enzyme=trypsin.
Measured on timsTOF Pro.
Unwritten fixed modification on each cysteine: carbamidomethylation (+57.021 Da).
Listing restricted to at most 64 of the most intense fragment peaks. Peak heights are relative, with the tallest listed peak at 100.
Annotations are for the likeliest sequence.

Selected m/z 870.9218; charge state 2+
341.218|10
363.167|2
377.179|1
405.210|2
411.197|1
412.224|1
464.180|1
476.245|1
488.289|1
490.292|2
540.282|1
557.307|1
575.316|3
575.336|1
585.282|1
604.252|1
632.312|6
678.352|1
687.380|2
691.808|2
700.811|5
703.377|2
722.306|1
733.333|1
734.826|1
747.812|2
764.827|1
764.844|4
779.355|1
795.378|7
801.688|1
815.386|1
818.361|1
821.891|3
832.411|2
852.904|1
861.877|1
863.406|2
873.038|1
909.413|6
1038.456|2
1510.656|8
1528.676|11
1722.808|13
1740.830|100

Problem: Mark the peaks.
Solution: 412.224 is y3 +QHK | 632.312 is y5 +GY | 795.378 is y6 +Y | 909.413 is y7 +N | 1038.456 is y8 +E | 700.811 is y11^2 +FSQ | 1528.676 is y12 +Q | 764.844 is y12^2 | 341.218 is b3 +VLQ | 488.289 is b4 +F | 575.316 is b5 +S | 703.377 is b6 +Q | 832.411 is b7 +E | 691.808 is y11-H2O^2 | 1510.656 is y12-H2O | 557.307 is b5-H2O | 815.386 is b7-NH3 | 1740.830 is p | 363.167 is int(QFS) | 476.245 is int(LQFS)

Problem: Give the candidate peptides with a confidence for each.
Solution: VLQFSQENYGYQHK
ID confidence: almost certain